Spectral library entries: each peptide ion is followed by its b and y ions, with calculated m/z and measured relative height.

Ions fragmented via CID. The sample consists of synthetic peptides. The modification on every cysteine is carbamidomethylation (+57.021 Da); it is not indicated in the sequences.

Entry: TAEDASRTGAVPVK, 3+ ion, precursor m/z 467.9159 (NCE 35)
173.092(7) = b2
302.135(2) = b3
366.170(1) = b7^2
417.162(2) = b4
457.775(3) = y9^2
493.293(7) = y10^2
550.807(12) = y11^2
615.328(100) = y12^2
650.846(4) = y13^2

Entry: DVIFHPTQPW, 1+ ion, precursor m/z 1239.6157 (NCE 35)
475.255(2) = b4
612.314(51) = b5
628.309(21) = y5
709.367(4) = b6
765.368(10) = y6
810.414(7) = b7
912.436(8) = y7
938.473(100) = b8
1025.520(5) = y8
1035.526(17) = b9
1124.589(9) = y9

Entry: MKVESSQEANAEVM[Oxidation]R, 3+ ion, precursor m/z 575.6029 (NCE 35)
175.119(4) = y1
244.631(3) = b4^2
260.143(10) = b2
275.636(4) = y4^2
288.147(2) = b5^2
311.155(8) = y5^2
322.154(21) = y2
331.663(1) = b6^2
359.211(7) = b3
368.176(23) = y6^2
395.692(9) = b7^2
403.695(8) = y7^2
421.223(59) = y3
460.213(40) = b8^2
468.216(10) = y8^2
488.254(30) = b4
495.732(71) = b9^2
532.245(36) = y9^2
550.265(100) = y4
552.753(66) = b10^2
588.272(37) = b11^2
619.278(29) = y11^2
621.302(59) = y5
652.793(20) = b12^2
662.318(10) = b6
683.799(7) = y12^2
702.327(10) = b13^2
733.333(37) = y13^2
735.345(91) = y6
775.845(8) = b14^2
790.376(58) = b7
797.380(10) = y14^2
806.383(25) = y7
919.419(18) = b8
935.425(7) = y8
990.456(14) = b9
1104.499(3) = b10
1175.536(1) = b11

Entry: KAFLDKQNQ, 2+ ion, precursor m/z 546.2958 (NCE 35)
200.139(16) = b2
261.119(22) = y2
347.208(17) = b3
373.196(1) = y6^2
389.178(11) = y3
416.240(4) = b7^2
446.730(3) = y7^2
460.292(61) = b4
473.261(43) = b8^2
482.248(44) = y8^2
517.273(61) = y4
575.319(80) = b5
632.300(76) = y5
703.414(34) = b6
745.384(57) = y6
831.472(24) = b7
892.452(100) = y7
945.515(42) = b8
963.489(100) = y8

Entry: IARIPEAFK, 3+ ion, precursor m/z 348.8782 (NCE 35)
147.113(2) = y1
185.128(6) = b2
227.660(4) = b4^2
276.187(6) = b5^2
294.181(2) = y2
296.160(13) = y5^2
340.708(10) = b6^2
365.218(8) = y3
376.227(2) = b7^2
430.753(27) = y7^2
449.761(3) = b8^2
454.314(7) = b4
466.272(100) = y8^2
494.261(5) = y4
591.314(4) = y5

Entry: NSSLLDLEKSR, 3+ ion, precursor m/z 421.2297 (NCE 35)
175.119(1) = y1
202.082(24) = b2
262.151(3) = y2
289.114(1) = b3
316.690(18) = y5^2
374.203(10) = y6^2
390.246(3) = y3
402.198(4) = b4
430.745(21) = y7^2
487.287(33) = y8^2
519.289(3) = y4
530.803(100) = y9^2
574.320(19) = y10^2

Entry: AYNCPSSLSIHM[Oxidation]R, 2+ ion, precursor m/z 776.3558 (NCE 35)
235.108(3) = b2
322.154(6) = y2
349.151(5) = b3
430.226(1) = y7^2
459.213(23) = y3
509.181(14) = b4
522.269(5) = y9^2
572.297(9) = y4
602.284(18) = y10^2
659.329(58) = y5
689.300(1) = b12^2
693.266(4) = b6
740.837(10) = y12^2
859.445(12) = y7
893.382(5) = b8
946.477(8) = y8
980.414(8) = b9
1043.530(100) = y9
1093.498(6) = b10
1203.561(8) = y10
1230.557(14) = b11
1317.604(3) = y11
1377.593(10) = b12